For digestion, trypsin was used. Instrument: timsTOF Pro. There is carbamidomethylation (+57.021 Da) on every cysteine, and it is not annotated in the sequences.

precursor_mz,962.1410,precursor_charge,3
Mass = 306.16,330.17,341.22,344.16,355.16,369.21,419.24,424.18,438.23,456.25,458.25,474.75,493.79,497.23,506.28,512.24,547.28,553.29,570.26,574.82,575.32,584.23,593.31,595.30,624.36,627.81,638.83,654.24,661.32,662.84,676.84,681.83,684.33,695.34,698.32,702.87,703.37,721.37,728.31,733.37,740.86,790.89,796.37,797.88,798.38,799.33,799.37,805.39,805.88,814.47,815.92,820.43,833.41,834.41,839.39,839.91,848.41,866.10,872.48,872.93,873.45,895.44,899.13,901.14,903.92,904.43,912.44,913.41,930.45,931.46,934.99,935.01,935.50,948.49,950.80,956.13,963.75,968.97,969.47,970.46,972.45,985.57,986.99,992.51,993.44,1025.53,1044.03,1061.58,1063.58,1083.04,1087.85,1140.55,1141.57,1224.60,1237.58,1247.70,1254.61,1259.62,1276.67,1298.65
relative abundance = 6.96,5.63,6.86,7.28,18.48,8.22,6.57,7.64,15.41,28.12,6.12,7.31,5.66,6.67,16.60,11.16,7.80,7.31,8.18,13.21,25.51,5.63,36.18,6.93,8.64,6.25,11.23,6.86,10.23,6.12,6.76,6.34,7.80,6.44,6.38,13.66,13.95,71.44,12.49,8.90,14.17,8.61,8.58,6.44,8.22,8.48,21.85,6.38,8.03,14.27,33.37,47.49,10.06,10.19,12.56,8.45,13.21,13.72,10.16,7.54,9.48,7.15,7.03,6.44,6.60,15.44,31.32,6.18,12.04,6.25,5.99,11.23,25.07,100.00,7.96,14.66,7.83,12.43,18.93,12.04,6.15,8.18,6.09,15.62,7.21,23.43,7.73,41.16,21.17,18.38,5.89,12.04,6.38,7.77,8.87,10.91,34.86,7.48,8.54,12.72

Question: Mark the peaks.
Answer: 306.16 y2 | 419.24 y3 | 506.28 y4 | 593.31 y5 | 721.37 y6 | 820.43 y7 | 948.49 y8 | 474.75 y8^2 | 1061.58 y9 | 1276.67 y11 | 638.83 y11^2 | 702.87 y12^2 | 815.92 y14^2 | 872.93 y15^2 | 930.45 y16^2 | 986.99 y17^2 | 369.21 b4 | 456.25 b5 | 553.29 b6 | 684.33 b7 | 799.37 b8 | 912.44 b9 | 1025.53 b10 | 1140.55 b11 | 1254.61 b12 | 703.37 y6-H2O | 931.46 y8-NH3 | 1259.62 y11-NH3 | 438.23 b5-H2O | 1237.58 b12-NH3 | 341.22 a4 | 956.13 precursor-H2O^3 | 344.16 int(QSQ) | 355.16 int(PEQ) | 570.26 int(PEQSQ)

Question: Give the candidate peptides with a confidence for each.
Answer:
  TGPLSPMDIIDNPEQSQIQVQSSLMR | 99%

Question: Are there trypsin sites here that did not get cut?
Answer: None.

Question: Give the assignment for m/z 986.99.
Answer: At m/z 986.99: y17^2, corresponding to the last 17 residues (IDNPEQSQIQVQSSLMR), charge 2+.